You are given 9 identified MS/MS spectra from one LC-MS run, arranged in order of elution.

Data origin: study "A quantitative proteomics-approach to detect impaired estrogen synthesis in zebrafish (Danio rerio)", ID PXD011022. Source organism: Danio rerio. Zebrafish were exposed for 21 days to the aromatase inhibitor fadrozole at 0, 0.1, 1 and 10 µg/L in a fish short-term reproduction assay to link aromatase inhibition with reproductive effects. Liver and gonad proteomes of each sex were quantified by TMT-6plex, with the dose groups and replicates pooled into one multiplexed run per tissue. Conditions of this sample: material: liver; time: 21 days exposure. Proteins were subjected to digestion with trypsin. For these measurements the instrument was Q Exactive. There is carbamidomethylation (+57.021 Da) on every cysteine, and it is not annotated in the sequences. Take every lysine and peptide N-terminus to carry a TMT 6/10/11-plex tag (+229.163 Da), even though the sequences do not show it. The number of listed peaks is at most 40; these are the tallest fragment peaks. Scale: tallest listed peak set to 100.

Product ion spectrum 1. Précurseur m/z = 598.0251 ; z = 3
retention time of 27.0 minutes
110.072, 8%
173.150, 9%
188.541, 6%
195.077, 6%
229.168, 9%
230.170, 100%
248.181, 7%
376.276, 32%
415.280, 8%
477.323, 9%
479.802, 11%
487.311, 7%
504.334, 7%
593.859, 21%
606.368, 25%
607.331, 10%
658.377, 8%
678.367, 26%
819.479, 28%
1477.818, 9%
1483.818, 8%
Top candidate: IKEELDETK [99%]
Theoretical neutral mass: 1791.0598 Da
Share of listed intensity explained: 60%
Neutral mass: 1791.053 Da
Annotated peaks:
110.072, 8% [?]
173.150, 9% [?]
188.541, 6% [?]
195.077, 6% [?]
229.168, 9% [?]
230.170, 100% [cleaved tag]
248.181, 7% [?]
376.276, 32% [y1]
415.280, 8% [b3++]
477.323, 9% [y2]
479.802, 11% [b4++]
487.311, 7% [?]
504.334, 7% [?]
593.859, 21% [b6++]
606.368, 25% [y3]
607.331, 10% [?]
658.377, 8% [b7++]
678.367, 26% [?]
819.479, 28% [?]
1477.818, 9% [?]
1483.818, 8% [?]

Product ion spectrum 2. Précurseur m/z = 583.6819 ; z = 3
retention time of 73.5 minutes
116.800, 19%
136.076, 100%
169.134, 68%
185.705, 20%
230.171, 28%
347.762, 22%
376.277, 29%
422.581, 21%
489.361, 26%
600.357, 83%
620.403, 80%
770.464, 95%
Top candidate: IAGEIGYPVMIK [90%]
Theoretical neutral mass: 1748.0312 Da
Share of listed intensity explained: 75%
Neutral mass: 1748.024 Da
Annotated peaks:
116.800, 19% [?]
136.076, 100% [immonium Y]
169.134, 68% [?]
185.705, 20% [?]
230.171, 28% [cleaved tag]
347.762, 22% [?]
376.277, 29% [y1]
422.581, 21% [?]
489.361, 26% [y2]
600.357, 83% [b4]
620.403, 80% [y3]
770.464, 95% [b6]

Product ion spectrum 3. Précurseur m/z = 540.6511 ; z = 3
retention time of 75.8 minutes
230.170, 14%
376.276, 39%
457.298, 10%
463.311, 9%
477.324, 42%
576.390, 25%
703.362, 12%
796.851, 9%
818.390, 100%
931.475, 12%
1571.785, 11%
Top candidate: GGIMDDLIVTK [99%]
Theoretical neutral mass: 1618.9370 Da
Share of listed intensity explained: 90%
Neutral mass: 1618.931 Da
Annotated peaks:
230.170, 14% [cleaved tag]
376.276, 39% [y1]
457.298, 10% [b3]
463.311, 9% [?]
477.324, 42% [y2]
576.390, 25% [y3]
703.362, 12% [b5]
796.851, 9% [?]
818.390, 100% [b6]
931.475, 12% [b7]
1571.785, 11% [?]

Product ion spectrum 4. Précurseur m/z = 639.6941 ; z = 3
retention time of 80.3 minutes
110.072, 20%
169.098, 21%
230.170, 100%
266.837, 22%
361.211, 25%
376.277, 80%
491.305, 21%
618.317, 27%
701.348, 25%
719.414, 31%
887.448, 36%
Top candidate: DLCTPALVVDLDK [90%]
Theoretical neutral mass: 1916.0694 Da
Share of listed intensity explained: 84%
Neutral mass: 1916.060 Da
Annotated peaks:
110.072, 20% [?]
169.098, 21% [int(PA)]
230.170, 100% [cleaved tag]
266.837, 22% [?]
361.211, 25% [?]
376.277, 80% [y1]
491.305, 21% [y2]
618.317, 27% [b3]
701.348, 25% [b4-H2O]
719.414, 31% [y4]
887.448, 36% [b6]

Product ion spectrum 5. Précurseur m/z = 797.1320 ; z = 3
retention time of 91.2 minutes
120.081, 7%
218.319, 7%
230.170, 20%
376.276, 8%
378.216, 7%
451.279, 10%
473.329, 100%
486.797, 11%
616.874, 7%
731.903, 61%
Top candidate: EKGQAFLDDLILDPK [90%]
Theoretical neutral mass: 2388.3873 Da
Share of listed intensity explained: 94%
Neutral mass: 2388.374 Da
Annotated peaks:
120.081, 7% [immonium F]
218.319, 7% [?]
230.170, 20% [cleaved tag]
376.276, 8% [y1]
378.216, 7% [?]
451.279, 10% [b4++]
473.329, 100% [y2]
486.797, 11% [b5++]
616.874, 7% [b7++]
731.903, 61% [b9++]

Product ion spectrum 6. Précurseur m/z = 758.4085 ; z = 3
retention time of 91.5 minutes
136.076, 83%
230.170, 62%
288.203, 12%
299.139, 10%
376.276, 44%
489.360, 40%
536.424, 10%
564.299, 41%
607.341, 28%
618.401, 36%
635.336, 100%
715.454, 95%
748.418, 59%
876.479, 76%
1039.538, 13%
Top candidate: GYNALQYYENLPELK [99%]
Theoretical neutral mass: 2272.2145 Da
Share of listed intensity explained: 95%
Neutral mass: 2272.204 Da
Annotated peaks:
136.076, 83% [immonium Y]
230.170, 62% [cleaved tag]
288.203, 12% [?]
299.139, 10% [?]
376.276, 44% [y1]
489.360, 40% [y2]
536.424, 10% [?]
564.299, 41% [b3]
607.341, 28% [a4]
618.401, 36% [y3]
635.336, 100% [b4]
715.454, 95% [y4]
748.418, 59% [b5]
876.479, 76% [b6]
1039.538, 13% [b7]

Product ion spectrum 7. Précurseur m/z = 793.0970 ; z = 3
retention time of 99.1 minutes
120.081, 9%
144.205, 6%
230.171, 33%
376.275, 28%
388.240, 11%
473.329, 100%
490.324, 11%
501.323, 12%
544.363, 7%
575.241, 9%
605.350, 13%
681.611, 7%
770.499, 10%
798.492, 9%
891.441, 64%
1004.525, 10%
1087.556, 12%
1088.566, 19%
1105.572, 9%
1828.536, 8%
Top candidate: FLDGNDLTLADCNLLPK [90%]
Theoretical neutral mass: 2376.2765 Da
Share of listed intensity explained: 75%
Neutral mass: 2376.269 Da
Annotated peaks:
120.081, 9% [immonium F]
144.205, 6% [?]
230.171, 33% [cleaved tag]
376.275, 28% [y1]
388.240, 11% [?]
473.329, 100% [y2]
490.324, 11% [b2]
501.323, 12% [?]
544.363, 7% [?]
575.241, 9% [?]
605.350, 13% [b3]
681.611, 7% [?]
770.499, 10% [?]
798.492, 9% [?]
891.441, 64% [b6]
1004.525, 10% [b7]
1087.556, 12% [b8-H2O]
1088.566, 19% [?]
1105.572, 9% [b8]
1828.536, 8% [?]

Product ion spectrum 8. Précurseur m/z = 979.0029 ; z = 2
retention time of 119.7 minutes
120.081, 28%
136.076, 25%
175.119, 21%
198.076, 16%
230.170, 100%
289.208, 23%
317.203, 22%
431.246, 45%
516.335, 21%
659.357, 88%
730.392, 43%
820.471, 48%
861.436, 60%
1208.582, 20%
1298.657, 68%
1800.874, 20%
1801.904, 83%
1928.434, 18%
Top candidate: SNIDAMFEAYIANLR [99%]
Theoretical neutral mass: 1955.9978 Da
Share of listed intensity explained: 82%
Neutral mass: 1955.991 Da
Annotated peaks:
120.081, 28% [immonium F]
136.076, 25% [immonium Y]
175.119, 21% [y1]
198.076, 16% [?]
230.170, 100% [cleaved tag]
289.208, 23% [a1]
317.203, 22% [b1]
431.246, 45% [b2]
516.335, 21% [a3]
659.357, 88% [b4]
730.392, 43% [b5]
820.471, 48% [y7]
861.436, 60% [b6]
1208.582, 20% [b9]
1298.657, 68% [y11]
1800.874, 20% [?]
1801.904, 83% [?]
1928.434, 18% [?]

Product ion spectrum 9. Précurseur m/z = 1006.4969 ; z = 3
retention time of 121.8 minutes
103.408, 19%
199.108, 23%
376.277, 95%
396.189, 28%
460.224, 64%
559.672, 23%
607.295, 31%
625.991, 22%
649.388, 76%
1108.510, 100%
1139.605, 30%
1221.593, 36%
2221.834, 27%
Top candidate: DDFTTQGNLPTTNIMEFVDSWK [90%]
Theoretical neutral mass: 3016.4894 Da
Share of listed intensity explained: 79%
Neutral mass: 3016.469 Da
Annotated peaks:
103.408, 19% [?]
199.108, 23% [int(PT)]
376.277, 95% [y1]
396.189, 28% [?]
460.224, 64% [b2]
559.672, 23% [?]
607.295, 31% [b3]
625.991, 22% [?]
649.388, 76% [y3]
1108.510, 100% [b8]
1139.605, 30% [y7]
1221.593, 36% [b9]
2221.834, 27% [?]